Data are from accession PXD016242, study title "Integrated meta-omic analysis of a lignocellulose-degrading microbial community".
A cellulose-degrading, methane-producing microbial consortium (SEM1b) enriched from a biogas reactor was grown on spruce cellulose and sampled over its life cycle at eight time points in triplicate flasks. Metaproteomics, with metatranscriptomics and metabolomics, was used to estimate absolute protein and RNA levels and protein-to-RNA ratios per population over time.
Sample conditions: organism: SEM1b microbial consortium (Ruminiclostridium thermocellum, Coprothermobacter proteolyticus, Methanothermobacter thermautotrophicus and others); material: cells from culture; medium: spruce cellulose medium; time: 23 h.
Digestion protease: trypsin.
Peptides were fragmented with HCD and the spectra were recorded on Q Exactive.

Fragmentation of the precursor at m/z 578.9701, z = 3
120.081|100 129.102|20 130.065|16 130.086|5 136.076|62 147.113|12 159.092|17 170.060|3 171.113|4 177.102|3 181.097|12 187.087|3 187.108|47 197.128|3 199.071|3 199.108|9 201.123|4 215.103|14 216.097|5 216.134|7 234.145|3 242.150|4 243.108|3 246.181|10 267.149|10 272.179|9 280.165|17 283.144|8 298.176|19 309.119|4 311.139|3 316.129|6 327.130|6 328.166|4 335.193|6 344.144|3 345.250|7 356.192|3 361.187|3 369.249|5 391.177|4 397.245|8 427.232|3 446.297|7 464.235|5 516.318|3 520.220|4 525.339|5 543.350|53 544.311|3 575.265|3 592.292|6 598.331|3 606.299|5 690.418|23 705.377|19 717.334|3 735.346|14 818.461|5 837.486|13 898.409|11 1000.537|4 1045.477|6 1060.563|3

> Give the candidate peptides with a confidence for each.
SKGFWEYFFPTVVK (prob. 99%)

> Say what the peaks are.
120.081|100 [F immonium] 129.102|20 [y1-H2O] 130.065|16 [n/a] 130.086|5 [y1-NH3] 136.076|62 [Y immonium] 147.113|12 [y1] 159.092|17 [W immonium] 170.060|3 [n/a] 171.113|4 [n/a] 177.102|3 [n/a] 181.097|12 [n/a] 187.087|3 [n/a] 187.108|47 [n/a] 197.128|3 [n/a] 199.071|3 [n/a] 199.108|9 [b2-NH3] 201.123|4 [int. TV] 215.103|14 [n/a] 216.097|5 [n/a] 216.134|7 [b2] 234.145|3 [n/a] 242.150|4 [n/a] 243.108|3 [n/a] 246.181|10 [y2] 267.149|10 [n/a] 272.179|9 [y5^2] 280.165|17 [int. PTV-H2O] 283.144|8 [int. YF-CO] 298.176|19 [int. PTV] 309.119|4 [n/a] 311.139|3 [int. YF] 316.129|6 [int. WE] 327.130|6 [n/a] 328.166|4 [n/a] 335.193|6 [n/a] 344.144|3 [n/a] 345.250|7 [y3] 356.192|3 [n/a] 361.187|3 [n/a] 369.249|5 [n/a] 391.177|4 [int. GFW] 397.245|8 [int. PTVV] 427.232|3 [n/a] 446.297|7 [y4] 464.235|5 [n/a] 516.318|3 [n/a] 520.220|4 [int. GFWE] 525.339|5 [y5-H2O] 543.350|53 [y5] 544.311|3 [n/a] 575.265|3 [n/a] 592.292|6 [n/a] 598.331|3 [n/a] 606.299|5 [b5] 690.418|23 [y6] 705.377|19 [n/a] 717.334|3 [b6-H2O] 735.346|14 [b6] 818.461|5 [n/a] 837.486|13 [y7] 898.409|11 [b7] 1000.537|4 [n/a] 1045.477|6 [b8] 1060.563|3 [n/a]
Looks chimeric with: DVESQINQILQETSK/3 at m/z 577.96, with 215.103 b2, 234.145 y2, 335.193 y3, 344.144 b3, 464.235 y4, 592.292 y5, 705.377 y6, 818.461 y7, 1060.563 y9